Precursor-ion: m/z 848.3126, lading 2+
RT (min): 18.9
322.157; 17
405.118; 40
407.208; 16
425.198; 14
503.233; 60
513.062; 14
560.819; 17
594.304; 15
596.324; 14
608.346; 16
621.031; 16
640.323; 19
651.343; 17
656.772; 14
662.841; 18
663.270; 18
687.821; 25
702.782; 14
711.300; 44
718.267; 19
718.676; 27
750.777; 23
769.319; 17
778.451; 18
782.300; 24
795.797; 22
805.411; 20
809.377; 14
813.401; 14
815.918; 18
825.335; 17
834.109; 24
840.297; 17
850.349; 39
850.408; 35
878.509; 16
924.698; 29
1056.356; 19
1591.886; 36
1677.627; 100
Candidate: DC[Carbamidomethyl]EAQC[Carbamidomethyl]YEHYPHS
Confidence: 40%
Other candidates: none
Interpreted peaks: y4 at 503.233, y6 at 769.319, b8 at 1056.356, b12^2 at 795.797, y3-18 at 322.157, y12-17^2 at 782.300, b11-18^2 at 718.267

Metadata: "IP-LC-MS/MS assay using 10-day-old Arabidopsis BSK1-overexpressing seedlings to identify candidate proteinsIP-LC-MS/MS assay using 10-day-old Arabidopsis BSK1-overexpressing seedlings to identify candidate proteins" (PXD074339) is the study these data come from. The material is from Arabidopsis thaliana. Conditions of this sample: material: seedlings; time: 10 days; extract: anti-GFP immunoprecipitation. Protease for the digest: trypsin. The mass spectrometer used was timsTOF Pro, with CID as the fragmentation method.